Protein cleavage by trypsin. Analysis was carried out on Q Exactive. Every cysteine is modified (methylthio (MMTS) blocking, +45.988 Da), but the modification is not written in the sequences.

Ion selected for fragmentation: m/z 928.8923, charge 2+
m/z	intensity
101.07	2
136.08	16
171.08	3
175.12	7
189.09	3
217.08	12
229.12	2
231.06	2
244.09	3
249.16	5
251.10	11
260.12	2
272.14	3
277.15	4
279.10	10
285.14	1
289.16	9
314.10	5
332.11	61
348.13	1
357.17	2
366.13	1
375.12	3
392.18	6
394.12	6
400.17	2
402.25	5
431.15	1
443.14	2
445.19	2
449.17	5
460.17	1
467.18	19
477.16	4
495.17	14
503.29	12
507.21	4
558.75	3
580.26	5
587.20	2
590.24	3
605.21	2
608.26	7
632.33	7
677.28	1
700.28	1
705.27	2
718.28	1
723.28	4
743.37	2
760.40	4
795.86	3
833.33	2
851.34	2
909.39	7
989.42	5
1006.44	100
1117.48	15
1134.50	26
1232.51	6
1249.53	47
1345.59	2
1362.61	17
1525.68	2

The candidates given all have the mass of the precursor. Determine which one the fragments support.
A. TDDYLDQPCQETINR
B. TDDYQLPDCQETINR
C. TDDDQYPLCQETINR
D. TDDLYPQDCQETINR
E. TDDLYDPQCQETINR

A, peptide TDDYLDQPCQETINR.

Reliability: 99%
Fragment matches:
101.07 → imm. Q
136.08 → imm. Y
175.12 → y1
189.09 → a2
217.08 → b2
229.12 → internal LD
231.06 → internal DD
244.09 → internal DQ
251.10 → internal DY-CO
272.14 → y2-NH3
279.10 → internal DY
289.16 → y2
314.10 → b3-H2O
332.11 → b3
357.17 → internal LDQ
375.12 → internal QPC
394.12 → internal DDY
402.25 → y3
467.18 → a4
477.16 → b4-H2O
495.17 → b4
503.29 → y4
507.21 → internal DDYL
558.75 → y9-H2O++
580.26 → a5
590.24 → b5-H2O
605.21 → internal PCQET
608.26 → b5
632.33 → y5
705.27 → b6-H2O
718.28 → internal PCQETI
723.28 → b6
743.37 → y6-NH3
760.40 → y6
833.33 → b7-H2O
851.34 → b7
909.39 → y7
989.42 → y8-NH3
1006.44 → y8
1117.48 → y9-NH3
1134.50 → y9
1232.51 → y10-NH3
1249.53 → y10
1345.59 → y11-NH3
1362.61 → y11
1525.68 → y12